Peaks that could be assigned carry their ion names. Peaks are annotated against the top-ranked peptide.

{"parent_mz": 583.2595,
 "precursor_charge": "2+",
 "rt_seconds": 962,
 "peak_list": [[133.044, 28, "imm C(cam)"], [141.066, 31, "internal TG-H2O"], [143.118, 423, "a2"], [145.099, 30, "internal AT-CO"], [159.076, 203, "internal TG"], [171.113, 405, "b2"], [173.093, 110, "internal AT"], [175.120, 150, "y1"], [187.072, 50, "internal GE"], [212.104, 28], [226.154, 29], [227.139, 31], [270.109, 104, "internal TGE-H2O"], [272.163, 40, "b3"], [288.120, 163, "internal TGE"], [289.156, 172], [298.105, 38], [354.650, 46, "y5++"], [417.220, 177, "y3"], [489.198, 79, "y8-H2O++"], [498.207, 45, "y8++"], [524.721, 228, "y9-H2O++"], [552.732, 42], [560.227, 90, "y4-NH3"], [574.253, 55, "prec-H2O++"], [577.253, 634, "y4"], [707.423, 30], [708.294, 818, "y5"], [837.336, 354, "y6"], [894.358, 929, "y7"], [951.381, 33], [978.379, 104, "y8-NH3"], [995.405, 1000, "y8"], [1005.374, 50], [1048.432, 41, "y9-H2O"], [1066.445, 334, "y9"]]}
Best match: VATGEMC[Carbamidomethyl]QNR (secure)
PTMs: carbamidomethylation on C7
Formula: C44H76N16O17S2
Precursor error: +2.5 ppm
Explained intensity: 94%
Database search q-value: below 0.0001
Species: Brucella abortus
Measured neutral mass: 1164.504 Da

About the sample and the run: The sample derives from Brucella abortus. Sample conditions: strain: 104-M; material: cells. Digestion protease: trypsin. Note that the instrument was Q Exactive.